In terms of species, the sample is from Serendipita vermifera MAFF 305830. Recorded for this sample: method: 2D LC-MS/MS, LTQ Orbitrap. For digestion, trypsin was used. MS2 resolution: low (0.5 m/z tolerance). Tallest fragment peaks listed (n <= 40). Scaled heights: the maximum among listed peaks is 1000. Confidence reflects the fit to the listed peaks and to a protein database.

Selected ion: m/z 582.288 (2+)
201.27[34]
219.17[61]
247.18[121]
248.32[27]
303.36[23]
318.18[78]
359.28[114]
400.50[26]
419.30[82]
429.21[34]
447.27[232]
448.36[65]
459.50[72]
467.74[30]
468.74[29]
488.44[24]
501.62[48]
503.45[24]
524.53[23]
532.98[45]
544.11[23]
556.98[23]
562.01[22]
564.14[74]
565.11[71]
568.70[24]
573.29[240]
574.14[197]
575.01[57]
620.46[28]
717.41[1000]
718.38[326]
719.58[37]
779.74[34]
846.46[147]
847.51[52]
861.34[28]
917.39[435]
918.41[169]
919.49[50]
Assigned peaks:
- y5, 620.46
- y6 +P, 717.41
- y6^2, 359.28
- y7 +E, 846.46
- y8 +A, 917.39
- y9^2 +F, 532.98
- b2 +VF, 247.18
- b3 +A, 318.18
- b4 +E, 447.27
- b8, 861.34
- b4-18, 429.21
- a2, 219.17
- a4, 419.30
- prec-18^2, 573.29
- b4+i, 448.36
- y6+i, 718.38
- y7+i, 847.51
- y8+i, 918.41
Plausible peptides:
#1 VFAEPTSEQR, 99%
Modified residues: none
Protein match: 40S ribosomal protein S3 (M408DRAFT_57118, A0A0C3AHJ7)
Residues: 218-227
Neutral mass: 1162.561 Da
Stretches of unproven order: T6-E8, Q9-R10